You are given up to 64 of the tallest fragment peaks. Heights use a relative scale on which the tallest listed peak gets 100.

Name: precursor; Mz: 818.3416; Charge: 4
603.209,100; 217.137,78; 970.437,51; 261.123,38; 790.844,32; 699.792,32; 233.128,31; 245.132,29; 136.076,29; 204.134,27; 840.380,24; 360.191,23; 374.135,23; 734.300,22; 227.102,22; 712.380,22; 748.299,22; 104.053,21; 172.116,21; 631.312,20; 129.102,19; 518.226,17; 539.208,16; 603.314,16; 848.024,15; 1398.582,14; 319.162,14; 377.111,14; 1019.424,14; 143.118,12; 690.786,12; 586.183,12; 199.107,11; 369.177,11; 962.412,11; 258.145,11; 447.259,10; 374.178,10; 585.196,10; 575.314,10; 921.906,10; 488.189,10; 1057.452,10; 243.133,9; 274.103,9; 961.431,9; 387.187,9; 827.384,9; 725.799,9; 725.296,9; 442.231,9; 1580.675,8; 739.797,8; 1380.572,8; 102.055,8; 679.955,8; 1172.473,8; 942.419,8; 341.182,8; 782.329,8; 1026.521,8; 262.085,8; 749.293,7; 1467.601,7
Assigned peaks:
204.13 → y2 +GK
319.16 → y3 +D
447.26 → y4 +K
575.31 → y5 +Q
712.38 → y6 +H
942.42 → y8 +DD
1057.45 → y9 +D
1172.47 → y10 +D
1398.58 → y12 +PE
699.79 → y12++
1019.42 → y17++
679.96 → y17+++
245.13 → b2 +ML
374.18 → b3 +E
518.23 → b5 +SG
631.31 → b6 +L
129.10 → y1-H2O
1380.57 → y12-H2O
690.79 → y12-H2O++
1467.60 → y13-H3PO4
734.30 → y13-H3PO4++
1580.68 → y14-H3PO4
790.84 → y14-H3PO4++
840.38 → y15-H3PO4++
921.91 → y16-H3PO4++
970.44 → y17-H3PO4++
217.14 → a2
603.31 → a6
199.11 → internal-PE-CO
227.10 → internal-PE
233.13 → internal-PY-CO
243.13 → internal-LE
258.15 → internal-SGL
261.12 → internal-PY
262.09 → internal-M(+15.99)N
274.10 → internal-ESG
360.19 → internal-PYV
377.11 → internal-M(+15.99)ND
387.19 → internal-LESG
603.21 → internal-PEM(+15.99)ND
102.06 → imm(E)
104.05 → imm(M)
136.08 → imm(Y)
Match: MLESGLPEM(+15.99)NDPYVLS(+79.97)PEDDDDHQKDGK, 0.95
Mods: oxidation on M9 and phosphorylation on S16
Molecular formula: C133H205N34O56PS2
Theoretical neutral mass: 3269.3418 Da
Precursor error: -1.4 ppm
Matched intensity: 78%
Bond coverage: 14 of 27
Measured neutral mass: 3269.337 Da
Order not fixed by the main ion series: M1-L2, S4-G5, P7-D11, P12-S16, P17-E18, G27-K28

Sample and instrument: The sample is from Homo sapiens. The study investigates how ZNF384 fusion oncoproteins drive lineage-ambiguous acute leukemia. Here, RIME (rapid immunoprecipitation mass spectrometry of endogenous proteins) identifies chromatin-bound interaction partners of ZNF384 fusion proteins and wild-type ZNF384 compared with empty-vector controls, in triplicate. Proteins were subjected to digestion with trypsin. MS instrument: Q Exactive | fragmentation: HCD.